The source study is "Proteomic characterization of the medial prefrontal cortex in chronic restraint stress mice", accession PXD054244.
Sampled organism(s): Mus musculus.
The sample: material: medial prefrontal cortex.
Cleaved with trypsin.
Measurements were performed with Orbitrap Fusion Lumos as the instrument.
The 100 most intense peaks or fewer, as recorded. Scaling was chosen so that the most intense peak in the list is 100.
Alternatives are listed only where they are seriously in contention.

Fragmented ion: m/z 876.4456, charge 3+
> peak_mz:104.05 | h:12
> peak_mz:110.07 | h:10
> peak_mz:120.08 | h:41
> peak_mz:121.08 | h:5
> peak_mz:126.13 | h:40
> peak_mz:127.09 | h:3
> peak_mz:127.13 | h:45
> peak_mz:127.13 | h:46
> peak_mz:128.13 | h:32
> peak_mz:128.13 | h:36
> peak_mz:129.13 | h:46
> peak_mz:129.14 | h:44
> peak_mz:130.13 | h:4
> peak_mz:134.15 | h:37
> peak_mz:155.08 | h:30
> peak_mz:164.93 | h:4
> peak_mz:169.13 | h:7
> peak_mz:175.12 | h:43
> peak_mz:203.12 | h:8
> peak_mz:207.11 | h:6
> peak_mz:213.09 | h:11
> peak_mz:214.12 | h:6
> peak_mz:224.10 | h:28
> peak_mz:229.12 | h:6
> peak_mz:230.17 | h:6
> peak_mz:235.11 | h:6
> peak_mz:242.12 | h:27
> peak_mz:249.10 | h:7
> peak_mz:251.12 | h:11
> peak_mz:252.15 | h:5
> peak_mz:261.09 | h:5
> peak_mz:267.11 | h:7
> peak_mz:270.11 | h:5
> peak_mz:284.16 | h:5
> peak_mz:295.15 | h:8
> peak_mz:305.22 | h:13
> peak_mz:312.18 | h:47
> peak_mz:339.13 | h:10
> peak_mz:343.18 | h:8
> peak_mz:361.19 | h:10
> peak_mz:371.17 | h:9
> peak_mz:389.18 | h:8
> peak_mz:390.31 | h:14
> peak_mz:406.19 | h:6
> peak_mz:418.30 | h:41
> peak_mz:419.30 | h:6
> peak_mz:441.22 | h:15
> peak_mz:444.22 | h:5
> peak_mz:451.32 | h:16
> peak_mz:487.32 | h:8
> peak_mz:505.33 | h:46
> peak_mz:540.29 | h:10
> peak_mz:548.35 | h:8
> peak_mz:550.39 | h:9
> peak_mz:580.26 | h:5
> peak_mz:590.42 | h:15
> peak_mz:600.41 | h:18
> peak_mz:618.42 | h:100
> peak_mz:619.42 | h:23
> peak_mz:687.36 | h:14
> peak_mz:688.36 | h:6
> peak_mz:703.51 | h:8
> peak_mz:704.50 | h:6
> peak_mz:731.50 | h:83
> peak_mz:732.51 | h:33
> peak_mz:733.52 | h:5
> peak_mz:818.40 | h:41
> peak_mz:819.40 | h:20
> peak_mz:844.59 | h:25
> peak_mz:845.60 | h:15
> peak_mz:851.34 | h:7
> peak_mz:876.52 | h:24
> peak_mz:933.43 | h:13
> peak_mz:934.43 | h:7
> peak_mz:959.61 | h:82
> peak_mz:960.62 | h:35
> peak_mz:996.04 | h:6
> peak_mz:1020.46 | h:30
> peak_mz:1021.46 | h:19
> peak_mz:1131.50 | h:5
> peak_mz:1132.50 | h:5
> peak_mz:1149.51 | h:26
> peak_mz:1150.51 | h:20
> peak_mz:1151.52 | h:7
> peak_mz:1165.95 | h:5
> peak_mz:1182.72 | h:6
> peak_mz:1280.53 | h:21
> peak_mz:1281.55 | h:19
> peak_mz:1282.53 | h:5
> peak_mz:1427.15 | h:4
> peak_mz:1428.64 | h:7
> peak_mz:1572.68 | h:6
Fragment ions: 104.05 = Imm-M | 110.07 = Imm-H | 120.08 = Imm-F | 121.08 = Imm-F isotope | 126.13 = tag reporter | 127.09 = internal-PG-CO | 127.13 = tag reporter | 127.13 = tag reporter | 128.13 = tag reporter | 128.13 = tag reporter | 129.13 = tag reporter | 129.14 = tag reporter | 130.13 = tag reporter | 134.15 = tag reporter | 155.08 = internal-PG | 175.12 = y1 | 207.11 = internal-SF-CO | 213.09 = internal-DP | 224.10 = internal-PGS-H2O | 229.12 = internal-LD | 235.11 = internal-SF | 242.12 = internal-PGS | 249.10 = internal-EH-H2O | 261.09 = internal-ME | 267.11 = internal-EH | 295.15 = y2-NH3 | 305.22 = cleaved tag | 312.18 = y2 | 389.18 = internal-PGSF | 390.31 = a1 | 418.30 = b1 | 419.30 = b1 isotope | 441.22 = y3 | 487.32 = b2-H2O | 505.33 = b2 | 540.29 = y4 | 590.42 = a3 | 600.41 = b3-H2O | 618.42 = b3 | 619.42 = b3 isotope | 687.36 = y5 | 688.36 = y5 isotope | 731.50 = b4 | 732.51 = b4 isotope | 818.40 = y6 | 819.40 = y6 isotope | 844.59 = b5 | 845.60 = b5 isotope | 933.43 = y7 | 934.43 = y7 isotope | 959.61 = b6 | 960.62 = b6 isotope | 1020.46 = y8 | 1021.46 = y8 isotope | 1131.50 = y9-H2O | 1132.50 = y9-H2O isotope | 1149.51 = y9 | 1150.51 = y9 isotope | 1182.72 = b9-H2O | 1280.53 = y10
Candidates, best first:
1) (+304.21)-ISLLLDPGSFMESDMFVEHR (almost certain)
Modified residues: a TMTpro tag on the N-terminus
Chemical formula: C111[13C]7H184N26[15N]2O35S2
Backbone bonds with an ion: 16 of 19
Residues the ladder does not order: P7-F10